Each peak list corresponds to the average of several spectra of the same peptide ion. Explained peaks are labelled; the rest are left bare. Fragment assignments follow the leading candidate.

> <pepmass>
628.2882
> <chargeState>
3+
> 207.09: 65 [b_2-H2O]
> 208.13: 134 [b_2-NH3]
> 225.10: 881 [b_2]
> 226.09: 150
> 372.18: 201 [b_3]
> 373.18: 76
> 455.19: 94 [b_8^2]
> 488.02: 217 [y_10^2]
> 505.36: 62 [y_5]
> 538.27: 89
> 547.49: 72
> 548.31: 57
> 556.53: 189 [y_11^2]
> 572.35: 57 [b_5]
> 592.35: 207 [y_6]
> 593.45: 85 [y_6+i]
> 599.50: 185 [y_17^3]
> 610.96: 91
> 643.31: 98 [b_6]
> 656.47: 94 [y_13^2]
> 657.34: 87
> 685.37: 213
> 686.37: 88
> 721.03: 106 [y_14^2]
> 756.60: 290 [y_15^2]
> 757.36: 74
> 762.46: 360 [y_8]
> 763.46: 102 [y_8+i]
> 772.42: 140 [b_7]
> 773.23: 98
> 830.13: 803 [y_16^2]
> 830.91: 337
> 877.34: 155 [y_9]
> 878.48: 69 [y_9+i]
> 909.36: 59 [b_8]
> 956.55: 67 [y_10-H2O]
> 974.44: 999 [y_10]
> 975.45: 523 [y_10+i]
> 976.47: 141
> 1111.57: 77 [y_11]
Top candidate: SHFAEAEHPDGISGAMAR (high, 99%)
Mods: none
Formula: C79H119N25O27S
Calculated monoisotopic mass: 1881.8428 Da
Explained intensity: 80%
Bonds covered: 12 of 17
Protein match: Alanine racemase, catabolic (dadX, P29012)
Protein positions: 158-175
Order not fixed by the main ion series: G11-I12, G14-R18

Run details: This one is from Escherichia coli. The fragments were produced by HCD. Expect fragment mass errors of up to 0.5 m/z.